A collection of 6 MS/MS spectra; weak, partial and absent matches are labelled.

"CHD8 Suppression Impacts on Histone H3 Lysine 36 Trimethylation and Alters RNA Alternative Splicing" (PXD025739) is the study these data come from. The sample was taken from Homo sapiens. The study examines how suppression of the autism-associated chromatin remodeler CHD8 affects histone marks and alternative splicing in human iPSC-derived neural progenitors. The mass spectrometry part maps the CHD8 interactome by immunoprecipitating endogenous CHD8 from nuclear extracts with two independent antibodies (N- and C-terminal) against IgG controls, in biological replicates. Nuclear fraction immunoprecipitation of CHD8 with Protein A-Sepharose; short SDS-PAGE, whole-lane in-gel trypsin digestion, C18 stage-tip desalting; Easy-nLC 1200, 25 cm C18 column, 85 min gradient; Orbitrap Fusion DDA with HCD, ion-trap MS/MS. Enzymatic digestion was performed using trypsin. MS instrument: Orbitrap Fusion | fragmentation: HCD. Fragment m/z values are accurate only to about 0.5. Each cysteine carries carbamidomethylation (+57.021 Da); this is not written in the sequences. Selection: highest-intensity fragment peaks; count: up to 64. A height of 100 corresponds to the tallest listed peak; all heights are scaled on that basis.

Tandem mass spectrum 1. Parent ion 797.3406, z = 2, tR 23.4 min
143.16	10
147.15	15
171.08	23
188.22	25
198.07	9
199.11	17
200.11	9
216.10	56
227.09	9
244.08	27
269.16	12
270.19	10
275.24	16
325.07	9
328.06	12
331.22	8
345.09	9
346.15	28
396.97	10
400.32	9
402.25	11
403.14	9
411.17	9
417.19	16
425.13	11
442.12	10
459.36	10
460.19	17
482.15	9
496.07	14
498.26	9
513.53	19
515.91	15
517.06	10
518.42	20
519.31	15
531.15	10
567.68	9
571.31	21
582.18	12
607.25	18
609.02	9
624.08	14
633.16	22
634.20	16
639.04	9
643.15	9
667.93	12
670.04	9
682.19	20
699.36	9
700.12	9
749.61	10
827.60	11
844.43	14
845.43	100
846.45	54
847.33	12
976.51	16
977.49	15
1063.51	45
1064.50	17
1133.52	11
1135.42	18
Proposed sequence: NTDQ[Deamidated]ASMPDN[Deamidated]TAAQK 90%
Modifications: deamidation on Q4 and deamidation on N10; Calculated monoisotopic mass: 1592.6624 Da; Explained intensity: 40%; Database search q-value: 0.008
Explained peaks:
147.15 → y1
188.22 → a2
198.07 → b2-H2O
199.11 → b2-NH3
216.10 → b2
275.24 → y2
331.22 → b3
346.15 → y3
417.19 → y4
442.12 → b4-H2O
460.19 → b4
518.42 → y5
531.15 → b5
845.43 → y8
976.51 → y9
1063.51 → y10
1064.50 → y10 isotope

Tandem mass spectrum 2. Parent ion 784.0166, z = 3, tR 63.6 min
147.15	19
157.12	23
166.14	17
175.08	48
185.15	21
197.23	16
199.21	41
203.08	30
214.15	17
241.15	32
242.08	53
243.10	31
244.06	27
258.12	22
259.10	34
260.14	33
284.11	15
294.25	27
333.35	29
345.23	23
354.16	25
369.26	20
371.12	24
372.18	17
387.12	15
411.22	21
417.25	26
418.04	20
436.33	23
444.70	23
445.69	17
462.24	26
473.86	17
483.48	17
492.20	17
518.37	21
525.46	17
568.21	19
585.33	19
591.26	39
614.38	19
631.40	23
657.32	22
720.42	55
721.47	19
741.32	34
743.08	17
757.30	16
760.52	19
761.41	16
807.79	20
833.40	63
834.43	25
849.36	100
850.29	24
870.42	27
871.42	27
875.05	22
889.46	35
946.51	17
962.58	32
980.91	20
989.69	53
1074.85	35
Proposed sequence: M[Oxidation]QQNIQ[Deamidated]ELEEQLEEEESAR 55% / M[Oxidation]QQNIQELEEQ[Deamidated]LEEEESAR 25% / M[Oxidation]QQN[Deamidated]IQELEEQLEEEESAR 5%
The doubt is over which residue is modified.
Explained peaks, taking the likeliest candidate:
157.12 → y1-H2O
175.08 → y1
258.12 → b2-H2O
259.10 → b2-NH3
333.35 → y3
387.12 → b3-NH3
462.24 → y4
518.37 → b4
591.26 → y5
614.38 → b5-NH3
631.40 → b5
720.42 → y6
721.47 → y6 isotope
760.52 → b6
849.36 → y7
850.29 → y7 isotope
889.46 → b7
962.58 → y8

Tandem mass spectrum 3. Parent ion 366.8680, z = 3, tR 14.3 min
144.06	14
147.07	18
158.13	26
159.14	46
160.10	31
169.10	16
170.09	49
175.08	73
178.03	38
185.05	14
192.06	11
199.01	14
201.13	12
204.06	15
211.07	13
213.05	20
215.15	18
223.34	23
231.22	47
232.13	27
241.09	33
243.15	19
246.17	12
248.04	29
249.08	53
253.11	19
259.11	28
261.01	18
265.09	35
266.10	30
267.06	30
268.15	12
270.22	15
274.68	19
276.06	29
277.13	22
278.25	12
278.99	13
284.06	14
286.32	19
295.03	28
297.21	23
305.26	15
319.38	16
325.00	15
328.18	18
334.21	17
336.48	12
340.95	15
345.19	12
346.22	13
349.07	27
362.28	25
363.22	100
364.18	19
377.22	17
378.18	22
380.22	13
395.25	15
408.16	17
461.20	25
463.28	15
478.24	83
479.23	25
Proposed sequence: KHELLN[Deamidated]STR 99%
Modifications: deamidation on N6; Calculated monoisotopic mass: 1097.5829 Da; Explained intensity: 23%; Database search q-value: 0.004
Explained peaks:
175.08 → y1
276.06 → y2
363.22 → y3
364.18 → y3 isotope
378.18 → b3-NH3
395.25 → b3
478.24 → y4
479.23 → y4 isotope

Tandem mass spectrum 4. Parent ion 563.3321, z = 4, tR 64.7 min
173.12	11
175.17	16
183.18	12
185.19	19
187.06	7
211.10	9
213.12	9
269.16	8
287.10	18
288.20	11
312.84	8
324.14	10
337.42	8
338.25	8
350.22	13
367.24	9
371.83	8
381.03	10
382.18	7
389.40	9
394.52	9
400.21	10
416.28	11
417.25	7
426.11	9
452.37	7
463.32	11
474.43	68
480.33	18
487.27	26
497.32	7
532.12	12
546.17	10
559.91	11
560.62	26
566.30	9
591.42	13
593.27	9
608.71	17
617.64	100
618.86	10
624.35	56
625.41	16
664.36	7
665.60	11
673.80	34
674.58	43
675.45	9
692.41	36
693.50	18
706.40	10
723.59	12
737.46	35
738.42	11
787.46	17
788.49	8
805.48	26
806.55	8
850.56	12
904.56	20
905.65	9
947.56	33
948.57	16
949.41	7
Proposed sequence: LVHLQTLVLNGN[Deamidated]PLLHAQLR 50% / LVHLQTLVLN[Deamidated]GNPLLHAQLR 40%
The doubt is over which residue is modified.
Explained peaks, taking the likeliest candidate:
175.17 → y1
185.19 → a2
213.12 → b2
288.20 → y2
312.84 → y5^2+
350.22 → b3
416.28 → y3
463.32 → b4
474.43 → y8^2+
487.27 → y4
560.62 → y10^2+
566.30 → b10^2+
591.42 → b5
617.64 → y11^2+
624.35 → y5
625.41 → y5 isotope
664.36 → a6
673.80 → y12^2+
692.41 → b6
693.50 → b6 isotope
723.59 → y13^2+
737.46 → y6
738.42 → y6 isotope
787.46 → b7-H2O
805.48 → b7
806.55 → b7 isotope
850.56 → y7
904.56 → b8
905.65 → b8 isotope
947.56 → y8
948.57 → y8 isotope

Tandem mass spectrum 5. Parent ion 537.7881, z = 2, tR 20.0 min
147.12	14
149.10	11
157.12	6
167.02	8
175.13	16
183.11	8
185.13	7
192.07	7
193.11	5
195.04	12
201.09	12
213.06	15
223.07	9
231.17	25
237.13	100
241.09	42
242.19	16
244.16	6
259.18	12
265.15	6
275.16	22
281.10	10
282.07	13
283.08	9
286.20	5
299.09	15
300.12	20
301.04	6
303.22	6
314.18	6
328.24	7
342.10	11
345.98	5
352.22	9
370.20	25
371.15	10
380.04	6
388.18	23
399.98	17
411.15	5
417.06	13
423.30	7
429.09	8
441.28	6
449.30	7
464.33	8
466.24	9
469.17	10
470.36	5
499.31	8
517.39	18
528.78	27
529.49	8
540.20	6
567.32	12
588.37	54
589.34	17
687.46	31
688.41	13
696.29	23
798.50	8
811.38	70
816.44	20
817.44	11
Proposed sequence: EQ[Deamidated]EVAELKK 90%
Modifications: deamidation on Q2; Calculated monoisotopic mass: 1073.5605 Da; Explained intensity: 40%; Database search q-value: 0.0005
Explained peaks:
147.12 → y1
231.17 → a2
241.09 → b2-H2O
259.18 → b2 or y4^2+
275.16 → y2
370.20 → b3-H2O or y3-H2O
388.18 → b3
469.17 → b4-H2O
499.31 → y4-H2O
517.39 → y4
528.78 → precursor-H2O^2+
540.20 → b5-H2O
588.37 → y5
589.34 → y5 isotope
687.46 → y6
688.41 → y6 isotope
798.50 → y7-H2O
816.44 → y7
817.44 → y7 isotope

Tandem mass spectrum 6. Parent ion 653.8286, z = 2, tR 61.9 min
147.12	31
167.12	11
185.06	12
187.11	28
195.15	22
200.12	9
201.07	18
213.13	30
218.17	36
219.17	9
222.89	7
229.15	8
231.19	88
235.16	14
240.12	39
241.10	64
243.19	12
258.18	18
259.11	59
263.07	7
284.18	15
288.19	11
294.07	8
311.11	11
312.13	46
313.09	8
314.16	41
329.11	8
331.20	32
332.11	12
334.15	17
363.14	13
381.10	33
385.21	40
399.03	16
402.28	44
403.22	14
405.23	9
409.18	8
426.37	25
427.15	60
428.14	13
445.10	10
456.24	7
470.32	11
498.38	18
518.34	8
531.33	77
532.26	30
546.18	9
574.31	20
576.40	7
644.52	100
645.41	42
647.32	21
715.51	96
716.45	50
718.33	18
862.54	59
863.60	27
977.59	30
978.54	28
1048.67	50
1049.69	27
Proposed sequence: EQ[Deamidated]ADFALEALAK 45% / EQ[Deamidated]ADFAIEALAK 45%
I/L variants: identical fragment masses.
Explained peaks, taking the likeliest candidate:
147.12 → y1
200.12 → y2-H2O
201.07 → y2-NH3
218.17 → y2
231.19 → a2
241.10 → b2-H2O
259.11 → b2
312.13 → b3-H2O
331.20 → y3
402.28 → y4
403.22 → y4 isotope
427.15 → b4-H2O
445.10 → b4
531.33 → y5
532.26 → y5 isotope
574.31 → b5-H2O
644.52 → y6
715.51 → y7
716.45 → y7 isotope
862.54 → y8
863.60 → y8 isotope
977.59 → y9
1048.67 → y10
1049.69 → y10 isotope